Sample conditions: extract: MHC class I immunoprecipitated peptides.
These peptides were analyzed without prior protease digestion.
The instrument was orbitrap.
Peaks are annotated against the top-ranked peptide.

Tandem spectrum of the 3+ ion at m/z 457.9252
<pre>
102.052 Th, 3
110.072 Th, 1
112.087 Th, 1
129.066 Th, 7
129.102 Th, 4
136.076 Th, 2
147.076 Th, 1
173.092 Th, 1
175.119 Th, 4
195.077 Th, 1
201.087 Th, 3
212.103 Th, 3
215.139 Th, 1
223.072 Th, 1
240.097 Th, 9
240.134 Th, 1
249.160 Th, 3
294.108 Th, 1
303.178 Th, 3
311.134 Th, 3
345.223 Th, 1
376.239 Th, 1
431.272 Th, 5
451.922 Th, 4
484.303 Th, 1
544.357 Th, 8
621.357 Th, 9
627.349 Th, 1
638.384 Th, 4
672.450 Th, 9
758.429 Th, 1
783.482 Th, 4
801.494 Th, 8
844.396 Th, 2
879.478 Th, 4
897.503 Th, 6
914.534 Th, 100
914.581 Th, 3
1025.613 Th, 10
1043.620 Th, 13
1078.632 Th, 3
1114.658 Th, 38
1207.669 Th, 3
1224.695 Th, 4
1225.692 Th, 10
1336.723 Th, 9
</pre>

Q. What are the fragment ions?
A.
112.087  Imm-R-NH3
173.092  int. AE-CO
175.119  y1+
201.087  int. AE
240.097  b2-H2O+
303.178  y2+
311.134  b3-H2O+
431.272  y3+
451.922  prec-H2O+++
544.357  y4+
672.450  y5+
783.482  y6-H2O+
801.494  y6+
914.581  y7+
1025.613  y8-H2O+
1043.620  y8+
1114.658  y9+
1225.692  y10-NH3+

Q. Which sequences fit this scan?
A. EQAELEKLKQR
P(correct): 0.99